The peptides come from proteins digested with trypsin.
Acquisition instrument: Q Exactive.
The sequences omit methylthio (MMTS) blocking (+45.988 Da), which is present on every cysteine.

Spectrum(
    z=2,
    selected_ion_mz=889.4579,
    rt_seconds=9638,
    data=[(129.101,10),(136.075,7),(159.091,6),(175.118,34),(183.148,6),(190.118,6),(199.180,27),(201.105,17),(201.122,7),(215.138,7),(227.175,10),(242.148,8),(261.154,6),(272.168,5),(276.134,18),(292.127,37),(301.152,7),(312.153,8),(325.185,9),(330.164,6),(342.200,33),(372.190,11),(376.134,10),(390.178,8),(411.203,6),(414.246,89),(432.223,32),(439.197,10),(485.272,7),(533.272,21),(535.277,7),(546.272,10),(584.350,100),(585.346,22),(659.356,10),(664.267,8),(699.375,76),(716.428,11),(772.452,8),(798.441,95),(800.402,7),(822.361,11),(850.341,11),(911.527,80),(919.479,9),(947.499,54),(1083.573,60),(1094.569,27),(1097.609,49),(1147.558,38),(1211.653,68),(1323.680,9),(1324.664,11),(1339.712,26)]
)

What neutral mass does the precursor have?
Using (m/z − 1.00728) × 2, the mass is 1776.901 Da.

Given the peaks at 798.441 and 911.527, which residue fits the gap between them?
It works out to 113.086, which fits leucine or isoleucine (L/I) (residue mass 113.084).

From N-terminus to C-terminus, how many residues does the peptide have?
16 residues in total.

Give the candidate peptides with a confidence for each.
SGFFQNWLVDGLPAAR, probability 99%

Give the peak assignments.
  584.350 y6
  798.441 y8
  414.246 y4
  911.527 y9
  699.375 y7
  1211.653 y11
  1097.609 y10
  292.127 b3
  175.118 y1
  1339.712 y12
  276.134 internal FQ
  850.341 b7-17
  439.197 b4
  390.178 internal FQN
  664.267 b6-17
  411.203 a4
  159.091 imm. W

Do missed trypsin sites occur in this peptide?
No, none.

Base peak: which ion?
You are looking at y6 at m/z 584.350, which corresponds to the last 6 residues (GLPAAR), charge 1+.